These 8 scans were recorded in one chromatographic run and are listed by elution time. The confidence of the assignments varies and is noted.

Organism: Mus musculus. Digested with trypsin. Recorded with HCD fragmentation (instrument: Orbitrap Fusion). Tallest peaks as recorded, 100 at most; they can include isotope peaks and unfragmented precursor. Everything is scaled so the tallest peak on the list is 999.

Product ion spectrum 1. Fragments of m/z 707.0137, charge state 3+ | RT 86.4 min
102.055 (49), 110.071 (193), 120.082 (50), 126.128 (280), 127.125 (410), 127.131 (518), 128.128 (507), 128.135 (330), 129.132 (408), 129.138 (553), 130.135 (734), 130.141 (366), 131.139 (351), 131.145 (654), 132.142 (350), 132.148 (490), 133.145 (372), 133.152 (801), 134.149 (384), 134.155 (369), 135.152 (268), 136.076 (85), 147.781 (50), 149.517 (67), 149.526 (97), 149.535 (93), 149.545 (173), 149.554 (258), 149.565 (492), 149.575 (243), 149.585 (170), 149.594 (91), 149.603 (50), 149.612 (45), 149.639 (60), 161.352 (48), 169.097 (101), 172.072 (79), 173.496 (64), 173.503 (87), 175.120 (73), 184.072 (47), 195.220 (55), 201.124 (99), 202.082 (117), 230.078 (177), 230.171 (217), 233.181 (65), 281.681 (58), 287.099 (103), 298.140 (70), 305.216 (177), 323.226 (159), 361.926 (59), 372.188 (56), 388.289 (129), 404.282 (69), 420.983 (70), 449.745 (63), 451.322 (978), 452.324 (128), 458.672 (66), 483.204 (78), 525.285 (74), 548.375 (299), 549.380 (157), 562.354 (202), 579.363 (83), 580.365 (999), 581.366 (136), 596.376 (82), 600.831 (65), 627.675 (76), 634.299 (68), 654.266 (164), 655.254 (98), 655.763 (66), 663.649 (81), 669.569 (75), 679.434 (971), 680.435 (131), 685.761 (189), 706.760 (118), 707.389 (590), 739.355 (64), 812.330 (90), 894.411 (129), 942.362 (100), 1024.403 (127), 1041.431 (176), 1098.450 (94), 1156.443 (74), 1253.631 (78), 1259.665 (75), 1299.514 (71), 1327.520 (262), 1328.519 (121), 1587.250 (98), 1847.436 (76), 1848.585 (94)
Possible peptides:
#1 NDGNC(cam)IHMVDNGIVEK(tmtpro) (99%)
Modifications: carbamidomethylation on C5 and a TMTpro tag on K16 | Bonds covered: 8 of 15
Labelled peaks: 451.322 is y1 | 580.365 is y2 | 679.434 is y3 | 230.078 is b2 | 287.099 is b3 | 942.362 is b8 | 1041.431 is b9 | 1327.520 is b12 | 562.354 is y2-H2O | 281.681 is y2-H2O++ | 1024.403 is b9-NH3 | 655.254 is b12-H2O++ | 202.082 is a2 | 172.072 is GN internal | 483.204 is HMVD internal | 102.055 is imm. E | 110.071 is imm. H | 305.216 is whole tag | 126.128 is tag reporter | 127.125 is tag reporter | 127.131 is tag reporter | 128.128 is tag reporter | 128.135 is tag reporter | 129.132 is tag reporter | 129.138 is tag reporter | 130.135 is tag reporter | 130.141 is tag reporter | 131.139 is tag reporter | 131.145 is tag reporter | 132.142 is tag reporter | 132.148 is tag reporter | 133.145 is tag reporter | 133.152 is tag reporter | 134.149 is tag reporter | 134.155 is tag reporter | 135.152 is tag reporter | 452.324 is y1 iso1 | 581.366 is y2 iso1 | 680.435 is y3 iso1 | 1328.519 is b12 iso1

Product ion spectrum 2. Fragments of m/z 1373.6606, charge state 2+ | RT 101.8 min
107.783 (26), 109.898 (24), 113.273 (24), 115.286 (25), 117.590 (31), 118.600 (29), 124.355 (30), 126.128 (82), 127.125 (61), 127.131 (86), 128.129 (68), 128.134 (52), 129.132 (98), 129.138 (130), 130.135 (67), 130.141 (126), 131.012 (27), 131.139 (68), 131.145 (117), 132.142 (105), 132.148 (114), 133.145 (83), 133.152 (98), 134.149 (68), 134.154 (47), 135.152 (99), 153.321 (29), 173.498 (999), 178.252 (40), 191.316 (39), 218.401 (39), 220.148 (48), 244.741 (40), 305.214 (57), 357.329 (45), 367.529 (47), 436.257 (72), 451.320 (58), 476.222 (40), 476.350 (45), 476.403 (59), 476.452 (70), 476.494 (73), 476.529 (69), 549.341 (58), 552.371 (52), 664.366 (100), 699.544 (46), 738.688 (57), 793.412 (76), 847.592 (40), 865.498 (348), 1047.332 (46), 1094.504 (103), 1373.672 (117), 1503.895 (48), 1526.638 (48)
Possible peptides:
#1 (tmtpro)-MLDEEGDAQTEETQPSETK(tmtpro) (90%)
Modifications: a TMTpro tag on the N-terminus and a TMTpro tag on K19 | Bonds covered: 8 of 18 | Source protein: Eukaryotic translation initiation factor 2 subunit 2 (Eif2s2, Q99L45) | Location: 24-42 | Taxon: Mus musculus | Termini: one end was not made by the enzyme
Labelled peaks: 451.320 is y1 | 552.371 is y2 | 865.498 is y5 | 436.257 is b1 | 549.341 is b2 | 664.366 is b3 | 793.412 is b4 | 1094.504 is b7 | 1373.672 is parent++ | 305.214 is whole tag | 126.128 is tag reporter | 127.125 is tag reporter | 127.131 is tag reporter | 128.129 is tag reporter | 128.134 is tag reporter | 129.132 is tag reporter | 129.138 is tag reporter | 130.135 is tag reporter | 130.141 is tag reporter | 131.139 is tag reporter | 131.145 is tag reporter | 132.142 is tag reporter | 132.148 is tag reporter | 133.145 is tag reporter | 133.152 is tag reporter | 134.149 is tag reporter | 134.154 is tag reporter | 135.152 is tag reporter

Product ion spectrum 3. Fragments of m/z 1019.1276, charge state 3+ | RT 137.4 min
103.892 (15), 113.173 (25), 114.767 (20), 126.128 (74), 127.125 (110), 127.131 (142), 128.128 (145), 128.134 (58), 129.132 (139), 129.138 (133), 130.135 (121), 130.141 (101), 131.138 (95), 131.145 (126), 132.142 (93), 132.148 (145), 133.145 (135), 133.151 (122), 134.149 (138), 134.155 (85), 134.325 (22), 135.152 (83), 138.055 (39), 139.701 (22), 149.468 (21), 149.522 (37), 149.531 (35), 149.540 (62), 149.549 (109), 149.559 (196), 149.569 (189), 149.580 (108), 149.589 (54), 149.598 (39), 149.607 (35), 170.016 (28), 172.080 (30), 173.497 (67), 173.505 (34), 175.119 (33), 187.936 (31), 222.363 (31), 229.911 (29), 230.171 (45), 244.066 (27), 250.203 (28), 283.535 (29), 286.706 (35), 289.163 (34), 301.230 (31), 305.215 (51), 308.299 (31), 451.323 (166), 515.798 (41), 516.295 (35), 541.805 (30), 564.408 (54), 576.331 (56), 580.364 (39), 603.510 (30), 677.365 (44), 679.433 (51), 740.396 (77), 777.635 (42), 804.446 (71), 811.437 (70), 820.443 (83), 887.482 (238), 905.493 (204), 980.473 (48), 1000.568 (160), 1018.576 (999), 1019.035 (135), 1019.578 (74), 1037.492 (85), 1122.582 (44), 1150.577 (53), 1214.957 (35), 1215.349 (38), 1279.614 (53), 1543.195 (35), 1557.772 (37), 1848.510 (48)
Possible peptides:
#1 (tmtpro)-GTELDC(cam)GIETDSGTDEEMAC(cam)Q(deam)K(tmtpro) (90%)
Modifications: a TMTpro tag on the N-terminus, carbamidomethylation on C6, carbamidomethylation on C20, deamidation on Q21 and a TMTpro tag on K22 | Bonds covered: 9 of 21 | Source protein: Caspase-3 (Casp3, P70677) | Location: 165-186 | Taxon: Mus musculus
Labelled peaks: 451.323 is y1 | 580.364 is y2 | 740.396 is y3 | 811.437 is y4 | 820.443 is b5 | 980.473 is b6 | 1037.492 is b7 | 1150.577 is b8 | 1279.614 is b9 | 1122.582 is a8 | 305.215 is whole tag | 126.128 is tag reporter | 127.125 is tag reporter | 127.131 is tag reporter | 128.128 is tag reporter | 128.134 is tag reporter | 129.132 is tag reporter | 129.138 is tag reporter | 130.135 is tag reporter | 130.141 is tag reporter | 131.138 is tag reporter | 131.145 is tag reporter | 132.142 is tag reporter | 132.148 is tag reporter | 133.145 is tag reporter | 133.151 is tag reporter | 134.149 is tag reporter | 134.155 is tag reporter | 135.152 is tag reporter

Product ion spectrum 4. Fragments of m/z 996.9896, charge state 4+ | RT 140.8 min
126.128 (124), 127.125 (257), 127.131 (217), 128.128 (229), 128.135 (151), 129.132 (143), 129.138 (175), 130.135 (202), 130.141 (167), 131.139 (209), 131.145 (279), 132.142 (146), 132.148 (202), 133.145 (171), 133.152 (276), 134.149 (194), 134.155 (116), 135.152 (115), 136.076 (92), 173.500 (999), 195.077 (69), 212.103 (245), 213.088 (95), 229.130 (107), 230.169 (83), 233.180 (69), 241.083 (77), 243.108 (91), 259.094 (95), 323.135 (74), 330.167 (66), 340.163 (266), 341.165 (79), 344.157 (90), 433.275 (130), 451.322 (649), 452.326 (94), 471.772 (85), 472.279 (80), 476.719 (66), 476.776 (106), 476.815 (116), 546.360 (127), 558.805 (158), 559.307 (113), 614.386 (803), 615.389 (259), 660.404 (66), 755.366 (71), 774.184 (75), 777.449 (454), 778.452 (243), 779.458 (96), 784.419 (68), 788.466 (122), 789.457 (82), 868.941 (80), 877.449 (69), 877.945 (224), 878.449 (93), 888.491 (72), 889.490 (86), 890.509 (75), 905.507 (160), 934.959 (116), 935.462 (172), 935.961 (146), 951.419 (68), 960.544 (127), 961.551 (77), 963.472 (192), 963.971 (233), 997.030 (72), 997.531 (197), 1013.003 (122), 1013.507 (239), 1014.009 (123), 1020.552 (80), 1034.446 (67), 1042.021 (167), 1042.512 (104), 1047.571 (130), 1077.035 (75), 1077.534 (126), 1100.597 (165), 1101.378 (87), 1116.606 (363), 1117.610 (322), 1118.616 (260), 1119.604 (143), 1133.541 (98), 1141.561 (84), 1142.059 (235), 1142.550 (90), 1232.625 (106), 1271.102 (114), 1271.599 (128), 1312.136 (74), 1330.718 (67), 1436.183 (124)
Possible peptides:
#1 (tmtpro)-QLNQTASAPNHTADN(deam)GVGAEEETLDPNQYYK(tmtpro) (80%)
#2 (tmtpro)-QLNQTASAPN(deam)HTADNGVGAEEETLDPNQYYK(tmtpro) (15%)
Source protein: Lysine--tRNA ligase (Kars1, Q99MN1) | Location: 46-76 | Taxon: Mus musculus
Labelled peaks, taking the likeliest candidate: 451.322 is y1 | 614.386 is y2 | 777.449 is y3 | 905.507 is y4 | 1116.606 is y6 | 558.805 is y6++ | 433.275 is b1 | 546.360 is b2 | 660.404 is b3 | 788.466 is b4 | 960.544 is b6 | 1047.571 is b7 | 784.419 is b12++ | 877.449 is b14++ | 934.959 is b15++ | 963.472 is b16++ | 1013.003 is b17++ | 1077.035 is b19++ | 1141.561 is b20++ | 888.491 is y4-NH3 | 1100.597 is b8-H2O | 868.941 is b14-NH3++ | 212.103 is PN internal | 213.088 is DP internal | 241.083 is EE-H2O internal | 243.108 is NQ internal | 259.094 is EE internal | 330.167 is TLD internal | 340.163 is PNQ internal | 344.157 is NQT internal | 136.076 is imm. Y | 126.128 is tag reporter | 127.125 is tag reporter | 127.131 is tag reporter | 128.128 is tag reporter | 128.135 is tag reporter | 129.132 is tag reporter | 129.138 is tag reporter | 130.135 is tag reporter | 130.141 is tag reporter | 131.139 is tag reporter | 131.145 is tag reporter | 132.142 is tag reporter | 132.148 is tag reporter | 133.145 is tag reporter | 133.152 is tag reporter | 134.149 is tag reporter | 134.155 is tag reporter | 135.152 is tag reporter | 341.165 is PNQ internal iso1 | 452.326 is y1 iso1 | 559.307 is y6++ iso1 | 615.389 is y2 iso1 | 778.452 is y3 iso1 | 779.458 is y3 iso2 | 935.462 is b15++ iso1 | 935.961 is b15++ iso2 | 961.551 is b6 iso1 | 963.971 is b16++ iso1 | 1013.507 is b17++ iso1 | 1014.009 is b17++ iso2 | 1077.534 is b19++ iso1 | 1117.610 is y6 iso1 | 1118.616 is y6 iso2

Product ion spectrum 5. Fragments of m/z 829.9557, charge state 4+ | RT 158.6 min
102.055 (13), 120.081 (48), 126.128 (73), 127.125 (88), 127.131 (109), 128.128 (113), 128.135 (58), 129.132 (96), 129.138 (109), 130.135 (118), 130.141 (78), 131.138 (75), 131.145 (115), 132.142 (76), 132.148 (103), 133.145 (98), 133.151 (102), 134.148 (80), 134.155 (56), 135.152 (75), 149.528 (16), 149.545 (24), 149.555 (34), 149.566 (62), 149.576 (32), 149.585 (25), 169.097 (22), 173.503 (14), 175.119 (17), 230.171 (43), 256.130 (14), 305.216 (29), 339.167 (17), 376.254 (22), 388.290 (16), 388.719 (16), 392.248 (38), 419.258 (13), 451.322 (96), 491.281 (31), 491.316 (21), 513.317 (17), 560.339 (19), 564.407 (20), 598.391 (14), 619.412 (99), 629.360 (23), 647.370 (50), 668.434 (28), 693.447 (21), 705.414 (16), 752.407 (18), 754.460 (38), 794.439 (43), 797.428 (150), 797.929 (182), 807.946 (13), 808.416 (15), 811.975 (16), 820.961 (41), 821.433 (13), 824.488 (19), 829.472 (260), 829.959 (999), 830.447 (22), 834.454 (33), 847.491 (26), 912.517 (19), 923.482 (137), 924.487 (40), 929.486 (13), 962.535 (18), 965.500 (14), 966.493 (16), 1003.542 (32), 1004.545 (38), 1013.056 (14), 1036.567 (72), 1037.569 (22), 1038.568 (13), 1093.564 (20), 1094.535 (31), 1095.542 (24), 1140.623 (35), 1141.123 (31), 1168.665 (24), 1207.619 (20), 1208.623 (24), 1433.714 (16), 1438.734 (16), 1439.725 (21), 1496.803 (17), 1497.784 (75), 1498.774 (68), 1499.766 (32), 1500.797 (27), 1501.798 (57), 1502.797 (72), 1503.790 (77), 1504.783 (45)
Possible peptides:
#1 (tmtpro)-SPASFEIPASTTEADGDGLNK(tmtpro)PAK(tmtpro) with an M+1 precursor (99%)
Modifications: a TMTpro tag on the N-terminus, a TMTpro tag on K21 and a TMTpro tag on K24 | Bonds covered: 14 of 23 | Source protein: Transforming acidic coiled-coil-containing protein 2 (Tacc2, Q9JJG0) | Location: 587-610 | Taxon: Mus musculus
Labelled peaks: 451.322 is y1 | 619.412 is y3 | 668.434 is y7++ | 754.460 is y9++ | 811.975 is y10++ | 847.491 is y11++ | 962.535 is y13++ | 1013.056 is y14++ | 1140.623 is y17++ | 392.248 is b1 | 560.339 is b3 | 647.370 is b4 | 794.439 is b5 | 923.482 is b6 | 1036.567 is b7 | 1004.545 is y14-NH3++ | 629.360 is b4-H2O | 256.130 is PAS internal | 102.055 is imm. E | 120.081 is imm. F | 305.216 is whole tag | 126.128 is tag reporter | 127.125 is tag reporter | 127.131 is tag reporter | 128.128 is tag reporter | 128.135 is tag reporter | 129.132 is tag reporter | 129.138 is tag reporter | 130.135 is tag reporter | 130.141 is tag reporter | 131.138 is tag reporter | 131.145 is tag reporter | 132.142 is tag reporter | 132.148 is tag reporter | 133.145 is tag reporter | 133.151 is tag reporter | 134.148 is tag reporter | 134.155 is tag reporter | 135.152 is tag reporter | 924.487 is b6 iso1 | 1037.569 is b7 iso1 | 1038.568 is b7 iso2 | 1141.123 is y17++ iso1

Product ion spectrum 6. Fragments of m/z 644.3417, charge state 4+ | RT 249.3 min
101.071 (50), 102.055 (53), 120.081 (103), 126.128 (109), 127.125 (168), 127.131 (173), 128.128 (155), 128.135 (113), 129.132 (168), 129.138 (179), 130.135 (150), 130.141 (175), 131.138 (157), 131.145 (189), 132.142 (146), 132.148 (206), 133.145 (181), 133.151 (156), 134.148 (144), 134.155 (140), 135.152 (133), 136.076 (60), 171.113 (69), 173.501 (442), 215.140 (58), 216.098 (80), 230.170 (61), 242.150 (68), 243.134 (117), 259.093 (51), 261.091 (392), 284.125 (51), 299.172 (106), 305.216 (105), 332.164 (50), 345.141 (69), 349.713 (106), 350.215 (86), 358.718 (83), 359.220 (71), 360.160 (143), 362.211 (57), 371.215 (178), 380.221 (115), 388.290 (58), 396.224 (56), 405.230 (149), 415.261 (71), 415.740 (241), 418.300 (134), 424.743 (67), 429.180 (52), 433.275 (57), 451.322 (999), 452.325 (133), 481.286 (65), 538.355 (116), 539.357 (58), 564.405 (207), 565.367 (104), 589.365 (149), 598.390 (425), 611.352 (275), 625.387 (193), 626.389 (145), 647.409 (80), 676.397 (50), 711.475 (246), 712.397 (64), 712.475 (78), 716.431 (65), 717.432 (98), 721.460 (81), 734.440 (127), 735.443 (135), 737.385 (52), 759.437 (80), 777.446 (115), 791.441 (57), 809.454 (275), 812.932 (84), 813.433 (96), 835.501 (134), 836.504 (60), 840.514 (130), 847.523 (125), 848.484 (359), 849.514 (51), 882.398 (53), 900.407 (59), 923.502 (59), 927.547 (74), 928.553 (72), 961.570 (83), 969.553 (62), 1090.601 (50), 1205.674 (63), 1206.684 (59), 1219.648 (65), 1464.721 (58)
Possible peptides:
#1 TNELGDGGVGLVLQGLQNPTC(cam)K(tmtpro) (90%)
Modifications: carbamidomethylation on C21 and a TMTpro tag on K22 | Bonds covered: 8 of 21 | Source protein: Ribonuclease inhibitor (Rnh1, Q91VI7) | Location: 60-81 | Taxon: Mus musculus
Labelled peaks: 451.322 is y1 | 611.352 is y2 | 712.397 is y3 | 809.454 is y4 | 405.230 is y4++ | 923.502 is y5 | 216.098 is b2 | 345.141 is b3 | 900.407 is b10 | 791.441 is y4-H2O | 396.224 is y4-H2O++ | 882.398 is b10-H2O | 299.172 is LQG internal | 101.071 is imm. Q | 102.055 is imm. E | 305.216 is whole tag | 126.128 is tag reporter | 127.125 is tag reporter | 127.131 is tag reporter | 128.128 is tag reporter | 128.135 is tag reporter | 129.132 is tag reporter | 129.138 is tag reporter | 130.135 is tag reporter | 130.141 is tag reporter | 131.138 is tag reporter | 131.145 is tag reporter | 132.142 is tag reporter | 132.148 is tag reporter | 133.145 is tag reporter | 133.151 is tag reporter | 134.148 is tag reporter | 134.155 is tag reporter | 135.152 is tag reporter | 452.325 is y1 iso1

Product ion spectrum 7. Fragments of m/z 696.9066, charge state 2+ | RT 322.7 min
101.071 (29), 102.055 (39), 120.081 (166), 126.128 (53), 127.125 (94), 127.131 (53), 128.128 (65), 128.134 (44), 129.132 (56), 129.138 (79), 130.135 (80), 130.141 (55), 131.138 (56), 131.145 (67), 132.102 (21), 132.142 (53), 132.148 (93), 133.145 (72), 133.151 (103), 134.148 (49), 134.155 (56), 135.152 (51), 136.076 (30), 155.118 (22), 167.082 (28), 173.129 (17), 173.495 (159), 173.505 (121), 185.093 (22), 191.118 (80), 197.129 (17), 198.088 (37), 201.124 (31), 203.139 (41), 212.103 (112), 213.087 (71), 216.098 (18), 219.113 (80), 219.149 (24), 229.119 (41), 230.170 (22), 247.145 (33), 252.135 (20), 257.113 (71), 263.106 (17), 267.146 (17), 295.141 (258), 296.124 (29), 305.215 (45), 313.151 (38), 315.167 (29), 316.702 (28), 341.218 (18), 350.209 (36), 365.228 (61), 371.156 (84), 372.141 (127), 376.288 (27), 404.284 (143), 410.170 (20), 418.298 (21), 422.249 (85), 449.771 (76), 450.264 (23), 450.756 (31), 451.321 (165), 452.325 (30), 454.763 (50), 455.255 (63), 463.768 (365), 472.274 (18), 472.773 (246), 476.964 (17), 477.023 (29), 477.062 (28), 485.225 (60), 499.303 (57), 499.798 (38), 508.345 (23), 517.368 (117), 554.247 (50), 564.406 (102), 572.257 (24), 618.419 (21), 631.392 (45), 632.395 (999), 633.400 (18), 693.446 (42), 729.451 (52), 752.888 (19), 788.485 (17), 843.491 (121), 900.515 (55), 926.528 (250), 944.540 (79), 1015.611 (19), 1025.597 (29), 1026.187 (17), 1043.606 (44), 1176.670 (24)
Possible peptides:
#1 (tmtpro)-VLDPNTVFAL (99%)
Modifications: a TMTpro tag on the N-terminus | Bonds covered: 8 of 9 | Source protein: Alpha-1-antiproteinase (SERPINA1, P34955) | Location: 197-206 | Taxon: Bos taurus | Termini: one end was not made by the enzyme
Labelled peaks: 203.139 is y2 | 350.209 is y3 | 404.284 is b1 | 517.368 is b2 | 632.395 is b3 | 729.451 is b4 | 843.491 is b5 | 944.540 is b6 | 1043.606 is b7 | 926.528 is b6-H2O | 1025.597 is b7-H2O | 376.288 is a1 | 1015.611 is a7 | 295.141 is PNT-H2O internal | 313.151 is PNT internal | 315.167 is NTV internal | 120.081 is imm. F | 305.215 is whole tag | 126.128 is tag reporter | 127.125 is tag reporter | 127.131 is tag reporter | 128.128 is tag reporter | 128.134 is tag reporter | 129.132 is tag reporter | 129.138 is tag reporter | 130.135 is tag reporter | 130.141 is tag reporter | 131.138 is tag reporter | 131.145 is tag reporter | 132.142 is tag reporter | 132.148 is tag reporter | 133.145 is tag reporter | 133.151 is tag reporter | 134.148 is tag reporter | 134.155 is tag reporter | 135.152 is tag reporter | 633.400 is b3 iso1

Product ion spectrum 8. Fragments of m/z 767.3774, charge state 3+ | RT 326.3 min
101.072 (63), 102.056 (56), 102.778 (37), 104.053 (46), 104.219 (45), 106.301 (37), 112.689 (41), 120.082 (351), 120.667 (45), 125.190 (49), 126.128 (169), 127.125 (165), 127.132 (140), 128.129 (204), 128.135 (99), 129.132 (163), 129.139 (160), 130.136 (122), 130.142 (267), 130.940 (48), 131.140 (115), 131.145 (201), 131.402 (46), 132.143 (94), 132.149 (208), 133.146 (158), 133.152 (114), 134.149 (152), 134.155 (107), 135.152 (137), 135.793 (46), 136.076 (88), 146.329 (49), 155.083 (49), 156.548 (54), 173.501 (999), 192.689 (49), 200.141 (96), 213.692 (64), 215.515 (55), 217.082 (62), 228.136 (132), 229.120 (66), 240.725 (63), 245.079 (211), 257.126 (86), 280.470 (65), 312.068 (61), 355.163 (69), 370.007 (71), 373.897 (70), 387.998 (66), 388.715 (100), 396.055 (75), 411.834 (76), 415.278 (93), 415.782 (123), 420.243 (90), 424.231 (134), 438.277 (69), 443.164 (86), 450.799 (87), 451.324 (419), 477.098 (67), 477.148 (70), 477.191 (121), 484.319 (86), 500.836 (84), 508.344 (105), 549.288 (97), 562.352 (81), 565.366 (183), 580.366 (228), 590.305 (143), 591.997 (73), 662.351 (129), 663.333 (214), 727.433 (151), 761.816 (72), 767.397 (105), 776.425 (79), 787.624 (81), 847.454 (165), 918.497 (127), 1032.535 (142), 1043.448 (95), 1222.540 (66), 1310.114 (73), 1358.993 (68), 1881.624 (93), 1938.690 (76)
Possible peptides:
#1 (tmtpro)-N(deam)ENLAANFLLQQNFDED (70%)
Labelled peaks: 420.243 is b1 | 549.288 is b2 | 663.333 is b3 | 776.425 is b4 | 847.454 is b5 | 918.497 is b6 | 1032.535 is b7 | 245.079 is y2-H2O | 101.072 is imm. Q | 102.056 is imm. E | 120.082 is imm. F | 126.128 is tag reporter | 127.125 is tag reporter | 127.132 is tag reporter | 128.129 is tag reporter | 128.135 is tag reporter | 129.132 is tag reporter | 129.139 is tag reporter | 130.136 is tag reporter | 130.142 is tag reporter | 131.140 is tag reporter | 131.145 is tag reporter | 132.143 is tag reporter | 132.149 is tag reporter | 133.146 is tag reporter | 133.152 is tag reporter | 134.149 is tag reporter | 134.155 is tag reporter | 135.152 is tag reporter